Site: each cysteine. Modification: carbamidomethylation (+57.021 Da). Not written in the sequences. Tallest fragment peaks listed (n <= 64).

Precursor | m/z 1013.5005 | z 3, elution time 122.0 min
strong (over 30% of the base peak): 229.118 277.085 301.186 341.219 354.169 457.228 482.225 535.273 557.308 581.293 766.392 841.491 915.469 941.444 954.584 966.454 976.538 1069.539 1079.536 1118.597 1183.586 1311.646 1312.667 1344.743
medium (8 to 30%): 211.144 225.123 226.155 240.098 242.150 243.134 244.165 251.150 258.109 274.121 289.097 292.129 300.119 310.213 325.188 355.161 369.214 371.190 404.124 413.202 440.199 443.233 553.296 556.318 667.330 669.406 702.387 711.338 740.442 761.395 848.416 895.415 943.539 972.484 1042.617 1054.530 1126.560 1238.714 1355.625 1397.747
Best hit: ELEQVCN[-17.0265]PIISGLYQGAGGPGPGGFGAQGPK
Match confidence: 20%
Runners-up: ELEQVCNPIISGLYQ[-17.0265]GAGGPGPGGFGAQGPK (15%)
Same sequence; the site is what is uncertain.
Labelled peaks, assuming the first: b2-H2O = 225.12; y2-H2O = 226.16; b2 = 243.13; y2 = 244.17; y3 = 301.19; b3-H2O = 354.17; internal-LEQ = 371.19; b4-H2O = 482.23; y12²⁺ = 535.27; y6 = 557.31; b5-H2O = 581.29; y8 = 761.40; y10 = 915.47; y11 = 972.48; y12 = 1069.54; y13 = 1126.56; y14 = 1183.59; y16 = 1311.65

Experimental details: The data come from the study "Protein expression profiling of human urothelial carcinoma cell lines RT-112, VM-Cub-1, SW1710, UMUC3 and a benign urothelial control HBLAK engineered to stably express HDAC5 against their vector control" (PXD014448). Biological source: Homo sapiens. The study examines how stable lentiviral overexpression of HDAC5 changes the proteome of four urothelial carcinoma cell lines (RT112, VM-Cub-1, SW1710, UM-UC-3), each compared with its vector-only control. A benign immortalized urothelial cell line (HBLAK) with vector only was included as a non-cancerous reference. Conditions of this sample: strain: UM-UC-3; material: cultured cells; genotype: HDAC5 overexpression (lentiviral); health: urothelial carcinoma; medium: DMEM GlutaMAX with 10% fetal calf serum. Digested with trypsin. The instrument in this experiment was Q Exactive; ions were fragmented by HCD.